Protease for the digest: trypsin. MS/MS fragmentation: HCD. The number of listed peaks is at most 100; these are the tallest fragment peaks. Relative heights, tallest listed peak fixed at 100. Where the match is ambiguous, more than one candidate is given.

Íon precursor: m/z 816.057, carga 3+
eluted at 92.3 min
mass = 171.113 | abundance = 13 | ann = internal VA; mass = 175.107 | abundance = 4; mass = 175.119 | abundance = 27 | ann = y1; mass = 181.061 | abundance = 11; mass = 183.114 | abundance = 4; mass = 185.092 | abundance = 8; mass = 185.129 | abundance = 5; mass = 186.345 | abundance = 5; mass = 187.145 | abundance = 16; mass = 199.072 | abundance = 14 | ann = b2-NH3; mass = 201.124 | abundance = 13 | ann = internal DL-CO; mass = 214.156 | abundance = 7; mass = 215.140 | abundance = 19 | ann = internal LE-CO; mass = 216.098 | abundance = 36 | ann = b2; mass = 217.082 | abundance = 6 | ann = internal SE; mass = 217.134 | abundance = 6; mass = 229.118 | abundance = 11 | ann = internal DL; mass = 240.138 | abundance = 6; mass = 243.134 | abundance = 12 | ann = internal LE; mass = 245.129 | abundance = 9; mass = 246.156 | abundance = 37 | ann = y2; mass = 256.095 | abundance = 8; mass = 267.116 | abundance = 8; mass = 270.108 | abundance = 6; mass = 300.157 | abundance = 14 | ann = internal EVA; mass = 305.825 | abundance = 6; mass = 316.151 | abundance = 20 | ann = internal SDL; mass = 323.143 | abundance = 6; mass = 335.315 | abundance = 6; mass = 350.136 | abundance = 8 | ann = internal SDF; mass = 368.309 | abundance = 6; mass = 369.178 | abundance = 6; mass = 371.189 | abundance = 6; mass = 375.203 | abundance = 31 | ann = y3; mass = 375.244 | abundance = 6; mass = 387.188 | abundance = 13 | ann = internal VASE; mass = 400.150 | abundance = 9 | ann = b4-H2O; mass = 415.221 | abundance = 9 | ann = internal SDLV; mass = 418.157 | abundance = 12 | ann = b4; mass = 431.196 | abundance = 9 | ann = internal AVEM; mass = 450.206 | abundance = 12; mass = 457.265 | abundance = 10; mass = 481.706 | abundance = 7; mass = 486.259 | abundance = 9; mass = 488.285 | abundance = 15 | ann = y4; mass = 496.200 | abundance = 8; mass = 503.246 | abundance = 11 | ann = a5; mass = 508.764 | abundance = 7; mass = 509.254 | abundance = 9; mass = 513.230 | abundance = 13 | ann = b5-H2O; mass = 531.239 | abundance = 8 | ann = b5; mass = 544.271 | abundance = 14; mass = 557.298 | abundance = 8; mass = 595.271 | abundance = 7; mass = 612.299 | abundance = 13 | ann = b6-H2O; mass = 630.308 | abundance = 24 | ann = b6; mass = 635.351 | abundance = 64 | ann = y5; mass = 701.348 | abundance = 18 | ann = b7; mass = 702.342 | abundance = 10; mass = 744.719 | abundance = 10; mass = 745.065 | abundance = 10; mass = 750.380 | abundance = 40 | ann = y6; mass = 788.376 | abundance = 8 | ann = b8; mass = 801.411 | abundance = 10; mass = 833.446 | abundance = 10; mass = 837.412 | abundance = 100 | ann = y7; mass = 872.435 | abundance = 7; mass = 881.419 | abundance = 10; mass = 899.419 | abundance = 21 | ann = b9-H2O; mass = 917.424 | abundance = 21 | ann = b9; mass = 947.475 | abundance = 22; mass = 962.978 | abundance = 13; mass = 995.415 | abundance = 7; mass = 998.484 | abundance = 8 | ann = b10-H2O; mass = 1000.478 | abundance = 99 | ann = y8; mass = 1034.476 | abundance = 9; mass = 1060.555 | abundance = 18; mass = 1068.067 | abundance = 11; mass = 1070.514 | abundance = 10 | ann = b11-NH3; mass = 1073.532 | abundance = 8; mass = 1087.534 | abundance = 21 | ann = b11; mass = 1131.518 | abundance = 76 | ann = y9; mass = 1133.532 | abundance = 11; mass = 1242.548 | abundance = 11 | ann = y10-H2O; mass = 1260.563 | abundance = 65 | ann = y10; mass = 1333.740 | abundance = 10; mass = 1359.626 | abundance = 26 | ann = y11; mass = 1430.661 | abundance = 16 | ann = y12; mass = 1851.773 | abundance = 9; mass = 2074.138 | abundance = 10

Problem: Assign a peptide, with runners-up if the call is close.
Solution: {"SQSDLVASEVAVEMYSDFLEAR": 0.99}

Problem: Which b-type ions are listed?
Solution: b2, b4, b5, b6, b7, b8, b9 and b11.

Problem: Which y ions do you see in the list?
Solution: y1, y2, y3, y4, y5, y6, y7, y8, y9, y10, y11 and y12.